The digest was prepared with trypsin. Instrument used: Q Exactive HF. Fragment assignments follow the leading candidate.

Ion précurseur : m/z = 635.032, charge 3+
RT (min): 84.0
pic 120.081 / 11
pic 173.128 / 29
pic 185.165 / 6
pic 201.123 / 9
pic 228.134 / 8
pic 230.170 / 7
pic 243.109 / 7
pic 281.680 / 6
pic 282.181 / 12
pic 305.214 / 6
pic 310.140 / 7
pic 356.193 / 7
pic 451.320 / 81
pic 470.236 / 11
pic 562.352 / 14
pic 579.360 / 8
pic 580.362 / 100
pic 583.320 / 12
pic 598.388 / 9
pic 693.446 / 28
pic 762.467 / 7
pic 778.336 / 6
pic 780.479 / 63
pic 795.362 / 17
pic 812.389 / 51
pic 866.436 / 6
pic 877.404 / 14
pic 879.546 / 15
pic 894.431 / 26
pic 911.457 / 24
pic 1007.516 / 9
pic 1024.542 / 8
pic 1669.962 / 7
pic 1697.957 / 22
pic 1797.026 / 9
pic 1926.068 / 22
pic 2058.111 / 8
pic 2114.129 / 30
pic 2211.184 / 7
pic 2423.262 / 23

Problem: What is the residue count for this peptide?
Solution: The peptide has 14 residues.

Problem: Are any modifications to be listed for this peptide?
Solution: Yes (a TMTpro tag on K14).

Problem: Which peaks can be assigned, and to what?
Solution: y2 = 580.362, y1 = 451.320, y4 = 780.479, b7 = 812.389, internal-SL-28 = 173.128, y3 = 693.446, b8-17 = 894.431, b8 = 911.457, b7-17 = 795.362, y5 = 879.546, y2-18 = 562.352, b5 = 583.320, b4 = 470.236, internal-SL = 201.123, b9-17 = 1007.516, b9 = 1024.542, b2 = 228.134, b3 = 356.193, internal-NQ = 243.109, y4-18 = 762.467, y2-18^2 = 281.680, intact tag = 305.214

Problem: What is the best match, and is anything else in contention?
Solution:
* LNQNLNDVLVSLEK[+304.2071] [secure]

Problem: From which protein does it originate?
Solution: Myc box-dependent-interacting protein 1 (Bin1, O08839), residues 259 to 272.

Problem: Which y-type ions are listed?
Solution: y1, y2, y3, y4 and y5.